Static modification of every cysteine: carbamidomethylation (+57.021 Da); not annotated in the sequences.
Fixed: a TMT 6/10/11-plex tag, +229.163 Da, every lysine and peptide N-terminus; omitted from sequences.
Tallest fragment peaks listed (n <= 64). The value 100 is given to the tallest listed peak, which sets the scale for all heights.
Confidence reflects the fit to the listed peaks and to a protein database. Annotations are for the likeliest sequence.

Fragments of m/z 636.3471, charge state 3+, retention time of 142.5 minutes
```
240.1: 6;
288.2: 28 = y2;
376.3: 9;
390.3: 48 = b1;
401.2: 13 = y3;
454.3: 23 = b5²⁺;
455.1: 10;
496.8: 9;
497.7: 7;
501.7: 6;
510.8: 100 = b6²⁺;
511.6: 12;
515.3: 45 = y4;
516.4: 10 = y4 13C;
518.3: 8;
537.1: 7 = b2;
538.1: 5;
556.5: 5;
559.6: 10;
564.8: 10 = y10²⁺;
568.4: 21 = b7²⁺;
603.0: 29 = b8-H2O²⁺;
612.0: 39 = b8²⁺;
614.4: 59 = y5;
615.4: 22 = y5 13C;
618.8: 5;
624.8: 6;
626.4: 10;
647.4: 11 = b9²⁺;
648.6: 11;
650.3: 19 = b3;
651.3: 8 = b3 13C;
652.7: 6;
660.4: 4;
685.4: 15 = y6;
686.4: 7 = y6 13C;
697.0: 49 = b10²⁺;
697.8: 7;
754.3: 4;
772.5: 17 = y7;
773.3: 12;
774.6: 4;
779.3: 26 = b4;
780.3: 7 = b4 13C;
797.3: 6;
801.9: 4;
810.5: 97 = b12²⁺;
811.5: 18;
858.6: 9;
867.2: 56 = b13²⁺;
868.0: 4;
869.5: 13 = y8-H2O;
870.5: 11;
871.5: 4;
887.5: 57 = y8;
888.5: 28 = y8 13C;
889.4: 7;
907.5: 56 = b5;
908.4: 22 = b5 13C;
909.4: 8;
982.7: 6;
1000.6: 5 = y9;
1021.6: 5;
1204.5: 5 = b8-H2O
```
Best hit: CFLEQIDSAVNIIR, 0.99
Formula: C81[13C]4H140N21[15N]O25S
Theoretical neutral mass: 1906.0185 Da
Bond coverage: 13 of 13
Protein's organism: Homo sapiens
Neutral mass: 1906.019 Da
Residues whose order the peaks leave open: none

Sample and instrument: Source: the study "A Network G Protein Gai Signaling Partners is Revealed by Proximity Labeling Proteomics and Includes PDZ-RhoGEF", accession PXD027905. In terms of species, the sample is from Homo sapiens. Digestion was done with trypsin. The instrument in this experiment was Orbitrap Fusion; ions were fragmented by CID. Expect fragment mass errors of up to 0.5 m/z.